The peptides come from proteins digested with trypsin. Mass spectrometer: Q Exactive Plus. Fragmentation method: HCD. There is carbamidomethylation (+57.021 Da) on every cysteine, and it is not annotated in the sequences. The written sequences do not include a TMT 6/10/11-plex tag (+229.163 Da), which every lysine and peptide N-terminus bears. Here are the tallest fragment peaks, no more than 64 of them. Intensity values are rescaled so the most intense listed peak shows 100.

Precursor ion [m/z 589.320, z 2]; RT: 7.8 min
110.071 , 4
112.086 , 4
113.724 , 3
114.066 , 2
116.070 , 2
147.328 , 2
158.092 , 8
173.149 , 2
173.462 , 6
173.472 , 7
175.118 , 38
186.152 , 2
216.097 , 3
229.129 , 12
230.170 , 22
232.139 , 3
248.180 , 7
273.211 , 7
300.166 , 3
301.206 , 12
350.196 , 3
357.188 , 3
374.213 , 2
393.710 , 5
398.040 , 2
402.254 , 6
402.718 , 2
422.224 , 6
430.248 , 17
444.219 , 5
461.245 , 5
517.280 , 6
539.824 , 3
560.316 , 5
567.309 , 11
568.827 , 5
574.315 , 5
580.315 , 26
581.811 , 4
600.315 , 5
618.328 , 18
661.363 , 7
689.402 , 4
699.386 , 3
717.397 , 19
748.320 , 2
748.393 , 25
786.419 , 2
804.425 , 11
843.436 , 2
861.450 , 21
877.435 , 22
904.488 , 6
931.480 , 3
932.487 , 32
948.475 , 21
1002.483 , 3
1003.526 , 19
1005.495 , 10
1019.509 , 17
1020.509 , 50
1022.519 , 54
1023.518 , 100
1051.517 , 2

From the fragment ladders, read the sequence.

The neutral mass is 1176.625 Da for the 2+ precursor at m/z 589.320.

y series, reading in from the C-terminus, initial value water plus a proton (19.018):
y1 175.118: +156.100 = R
y? 374.213: +199.095 = a gap that could be A + Q
y? 461.245: +87.032 = S
y? 560.316: +99.071 = V
y? 661.363: +101.047 = T
y? 748.393: +87.030 = S
y? 877.435: +129.042 = E
How far from the last y ion to MH+? 300.20 = A with the terminal +229.16

b ladder as read from the N-terminus, with a proton (1.007) as the base:
b1 301.206: +300.199 = A with the terminal +229.16
b2 430.248: +129.042 = E
b3 517.280: +87.032 = S
b4 618.328: +101.048 = T
b5 717.397: +99.069 = V
b6 804.425: +87.028 = S
b7 861.450: +57.025 = G
b8 932.487: +71.037 = A
b9 1003.526: +71.039 = A
Gap between the last b ion and the whole peptide (MH+, less water): 156.10 = R

For the matched peptide, AESTVSGAAR, the calculated mass is 1176.630 Da.

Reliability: 99%
Ion assignments:
* 112.09 = imm(R-NH3)
* 158.09 = y1-NH3
* 175.12 = y1
* 216.10 = int(SGA)
* 229.13 = y2-NH3
* 230.17 = intact tag
* 273.21 = a1
* 300.17 = y3-NH3
* 301.21 = b1
* 357.19 = y4-NH3
* 374.21 = y4
* 402.25 = a2
* 430.25 = b2
* 444.22 = y5-NH3
* 461.25 = y5
* 517.28 = b3
* 560.32 = y6
* 580.32 = precursor-H2O++
* 600.32 = b4-H2O
* 618.33 = b4
* 661.36 = y7
* 689.40 = a5
* 699.39 = b5-H2O
* 717.40 = b5
* 748.39 = y8
* 786.42 = b6-H2O
* 804.43 = b6
* 843.44 = b7-H2O
* 861.45 = b7
* 877.44 = y9
* 904.49 = a8
* 932.49 = b8
* 1003.53 = b9